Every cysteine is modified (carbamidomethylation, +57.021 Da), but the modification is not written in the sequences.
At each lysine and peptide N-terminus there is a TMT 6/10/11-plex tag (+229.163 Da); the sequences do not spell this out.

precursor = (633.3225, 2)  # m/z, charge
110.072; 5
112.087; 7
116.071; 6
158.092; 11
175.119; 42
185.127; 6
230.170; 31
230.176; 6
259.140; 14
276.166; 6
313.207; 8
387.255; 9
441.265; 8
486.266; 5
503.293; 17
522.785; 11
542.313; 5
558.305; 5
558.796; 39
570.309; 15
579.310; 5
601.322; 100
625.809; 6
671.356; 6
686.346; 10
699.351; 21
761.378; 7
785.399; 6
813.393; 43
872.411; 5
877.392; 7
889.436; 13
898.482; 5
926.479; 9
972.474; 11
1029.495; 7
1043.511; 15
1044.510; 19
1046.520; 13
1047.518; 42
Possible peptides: {"M[Oxidation]QEENITR": 0.99}
Modifications: oxidation on M1
Molecular formula: C48[13C]4H89N14[15N]O19S
Calculated mass: 1264.6284 Da
Precursor error: +1.6 ppm
Protein's organism: Homo sapiens
Precursor neutral mass: 1264.630 Da
Residues whose order the peaks leave open: none
Peak annotations: {"601.322": "p-CH4SO^2", "813.393": "b5-CH4SO", "175.119": "y1", "230.170": "intact tag", "699.351": "b4-CH4SO", "503.293": "y4", "570.309": "b3-CH4SO", "259.140": "y2-NH3", "889.436": "y7", "158.092": "y1-NH3", "972.474": "b6-H2O", "926.479": "b6-CH4SO", "441.265": "b2-CH4SO", "877.392": "b5", "761.378": "y6", "112.087": "R-NH3 immonium", "276.166": "y2", "486.266": "y4-NH3", "872.411": "y7-NH3"}

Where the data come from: Sample: Homo sapiens. Sample details: run type: fraction series; material: cells; fraction: 1. The digestion used trypsin. Acquired on Q Exactive HF with HCD.